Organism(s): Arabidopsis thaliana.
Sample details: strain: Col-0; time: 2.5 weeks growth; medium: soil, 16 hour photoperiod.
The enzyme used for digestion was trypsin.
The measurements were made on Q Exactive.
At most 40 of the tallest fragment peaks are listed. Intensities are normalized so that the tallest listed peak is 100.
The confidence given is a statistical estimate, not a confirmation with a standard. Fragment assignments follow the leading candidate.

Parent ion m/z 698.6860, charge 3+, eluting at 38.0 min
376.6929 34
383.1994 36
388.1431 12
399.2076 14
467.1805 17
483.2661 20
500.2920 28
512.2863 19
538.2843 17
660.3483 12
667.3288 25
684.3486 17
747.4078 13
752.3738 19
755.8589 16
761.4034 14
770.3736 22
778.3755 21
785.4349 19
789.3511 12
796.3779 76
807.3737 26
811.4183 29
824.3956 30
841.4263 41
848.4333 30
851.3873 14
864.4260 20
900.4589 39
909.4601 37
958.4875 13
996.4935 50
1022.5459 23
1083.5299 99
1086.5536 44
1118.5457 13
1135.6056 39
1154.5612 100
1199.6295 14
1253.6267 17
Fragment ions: 538.2843 [y4] | 667.3288 [y5] | 796.3779 [y6] | 909.4601 [y7] | 996.4935 [y8] | 1083.5299 [y9] | 1154.5612 [y10] | 1253.6267 [y11] | 848.4333 [y16²⁺] | 512.2863 [b5] | 770.3736 [b8] | 841.4263 [b9] | 778.3755 [y6-H2O] | 752.3738 [b8-H2O] | 824.3956 [b9-NH3]
Best match: VNANIGNSAVASSIEEEVYK
Match probability: 0.99
Modifications: none; Chemical formula: C89H144N24O34; Calculated monoisotopic mass: 2093.0277 Da; Precursor mass error: +4.1 ppm; Explained intensity: 53%; Observed mass: 2093.036 Da; Stretches of unproven order: V1-N4, G6-S8, E17-K20